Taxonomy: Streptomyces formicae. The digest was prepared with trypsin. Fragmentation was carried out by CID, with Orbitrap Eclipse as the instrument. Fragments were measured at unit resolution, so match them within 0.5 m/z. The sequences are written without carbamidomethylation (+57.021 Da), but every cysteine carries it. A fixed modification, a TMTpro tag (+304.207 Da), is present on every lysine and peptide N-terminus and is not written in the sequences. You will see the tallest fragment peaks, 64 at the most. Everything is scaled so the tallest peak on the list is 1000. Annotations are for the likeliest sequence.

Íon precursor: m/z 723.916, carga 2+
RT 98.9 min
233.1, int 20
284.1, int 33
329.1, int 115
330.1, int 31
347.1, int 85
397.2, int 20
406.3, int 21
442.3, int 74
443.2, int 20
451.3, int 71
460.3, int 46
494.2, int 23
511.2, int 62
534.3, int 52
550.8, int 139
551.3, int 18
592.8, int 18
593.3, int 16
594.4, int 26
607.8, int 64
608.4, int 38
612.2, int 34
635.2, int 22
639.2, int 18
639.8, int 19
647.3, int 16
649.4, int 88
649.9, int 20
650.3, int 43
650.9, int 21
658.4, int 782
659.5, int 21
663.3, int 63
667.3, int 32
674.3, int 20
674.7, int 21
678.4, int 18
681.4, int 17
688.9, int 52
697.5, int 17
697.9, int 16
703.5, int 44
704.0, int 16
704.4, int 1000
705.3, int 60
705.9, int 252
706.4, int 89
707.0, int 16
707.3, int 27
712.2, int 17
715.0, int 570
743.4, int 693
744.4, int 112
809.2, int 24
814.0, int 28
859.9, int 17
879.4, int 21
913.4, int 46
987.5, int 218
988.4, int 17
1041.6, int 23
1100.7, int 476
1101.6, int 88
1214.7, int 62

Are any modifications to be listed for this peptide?
Modifications to report: none.

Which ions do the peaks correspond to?
y3-H2O+ 329.1 | y3+ 347.1 | b1+ 406.3 | y4-H2O+ 442.3 | y4+ 460.3 | b2+ 534.3 | b4+ 704.4 | b4+ iso1 705.3 | parent-H2O++ 715.0 | y6+ 743.4 | y6+ iso1 744.4 | y8+ 913.4 | b6+ 987.5 | b6+ iso1 988.4 | y9+ 1041.6 | b7+ 1100.7 | b7+ iso1 1101.6 | b8+ 1214.7

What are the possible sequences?
TQGLPWINTL, confident